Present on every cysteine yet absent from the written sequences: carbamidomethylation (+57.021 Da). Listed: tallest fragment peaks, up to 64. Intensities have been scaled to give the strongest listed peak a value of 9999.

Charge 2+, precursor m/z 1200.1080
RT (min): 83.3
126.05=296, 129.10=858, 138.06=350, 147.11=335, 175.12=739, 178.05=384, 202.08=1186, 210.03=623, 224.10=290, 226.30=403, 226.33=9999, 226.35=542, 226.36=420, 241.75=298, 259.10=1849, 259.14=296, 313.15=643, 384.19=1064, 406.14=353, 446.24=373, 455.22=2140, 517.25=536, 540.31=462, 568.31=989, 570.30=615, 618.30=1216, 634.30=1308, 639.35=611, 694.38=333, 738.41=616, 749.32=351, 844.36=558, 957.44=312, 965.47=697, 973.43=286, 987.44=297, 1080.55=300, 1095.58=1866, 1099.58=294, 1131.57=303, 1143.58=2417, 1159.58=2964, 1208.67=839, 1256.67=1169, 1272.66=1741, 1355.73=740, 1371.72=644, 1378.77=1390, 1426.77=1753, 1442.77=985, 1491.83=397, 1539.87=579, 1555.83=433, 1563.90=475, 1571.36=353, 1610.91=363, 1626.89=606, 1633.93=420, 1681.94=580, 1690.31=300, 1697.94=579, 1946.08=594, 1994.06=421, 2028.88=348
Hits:
1. NSGM[Oxidation]PSGAAAIAVLPVTLDTPMNR (confidence 80%)
2. NSGMPSGAAAIAVLPVTLDTPM[Oxidation]NR (confidence 15%)
These differ only in where the modification sits.
Protein: Dihydropteridine reductase (Qdpr, P11348) | Taxon: Rattus norvegicus
Annotated peaks for the leading candidate: 175.12 (y1); 517.25 (y4); 618.30 (y5); 1143.58 (y10); 1256.67 (y11); 1355.73 (y12); 1426.77 (y13); 1539.87 (y14); 1610.91 (y15); 1681.94 (y16); 1994.06 (y20); 1099.58 (y22(2+)); 202.08 (b2); 259.10 (b3); 406.14 (b4); 973.43 (b11); 313.15 (PSGA internal); 384.19 (PSGAA internal); 455.22 (PSGAAA internal)

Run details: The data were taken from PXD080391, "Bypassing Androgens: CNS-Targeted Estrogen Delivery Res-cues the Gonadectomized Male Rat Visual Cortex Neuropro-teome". The biological material was derived from Rattus norvegicus. Sample conditions: strain: Brown Norway; material: visual cortex. Protease for the digest: trypsin. Instrument used: Orbitrap Exploris 480.